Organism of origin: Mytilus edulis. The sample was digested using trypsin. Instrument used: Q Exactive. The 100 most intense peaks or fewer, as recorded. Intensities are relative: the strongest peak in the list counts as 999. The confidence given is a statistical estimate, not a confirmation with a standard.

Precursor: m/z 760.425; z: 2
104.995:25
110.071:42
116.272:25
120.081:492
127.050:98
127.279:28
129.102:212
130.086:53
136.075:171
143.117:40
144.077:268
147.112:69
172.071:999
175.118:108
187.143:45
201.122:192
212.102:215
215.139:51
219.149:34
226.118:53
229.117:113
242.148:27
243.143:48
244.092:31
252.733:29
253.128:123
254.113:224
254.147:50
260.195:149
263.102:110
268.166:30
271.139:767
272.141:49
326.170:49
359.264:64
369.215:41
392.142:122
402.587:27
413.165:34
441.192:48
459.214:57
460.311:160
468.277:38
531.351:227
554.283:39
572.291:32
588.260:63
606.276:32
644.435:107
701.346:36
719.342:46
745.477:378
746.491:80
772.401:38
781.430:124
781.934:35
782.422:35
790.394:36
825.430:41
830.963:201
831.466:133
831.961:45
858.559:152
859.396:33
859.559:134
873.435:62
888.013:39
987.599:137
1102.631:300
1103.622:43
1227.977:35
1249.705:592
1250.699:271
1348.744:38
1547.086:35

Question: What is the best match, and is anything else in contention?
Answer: NGVFDEITIATVLK
Match probability: 0.99
Also possible: none close

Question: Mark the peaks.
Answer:
imm(F)	120.08
y1-H2O	129.10
y1-NH3	130.09
a2	144.08
y1	147.11
b2	172.07
IT-CO internal	187.14
TV internal	201.12
IT internal	215.14
a3	243.14
b3-H2O	253.13
b3-NH3	254.11
y2	260.20
FD internal	263.10
b3	271.14
b3 iso1	272.14
y3	359.26
FDE internal	392.14
y4	460.31
y5	531.35
y6	644.44
y7	745.48
y8	858.56
y8 iso1	859.56
y9	987.60
y10	1102.63
y11	1249.71
y11 iso1	1250.70

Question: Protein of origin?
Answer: non-specific serine/threonine protein kinase (MEDL_63647, A0A8S3V6C4), residues 76 to 89.

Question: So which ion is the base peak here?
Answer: Ion: b2. m/z: 172.071. Corresponds to the first 2 residues (NG), charge 1+.

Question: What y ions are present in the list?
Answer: y1, y2, y3, y4, y5, y6, y7, y8, y9, y10 and y11.

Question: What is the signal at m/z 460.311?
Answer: m/z 460.311, ion y4, the last 4 residues (TVLK), charge 1+.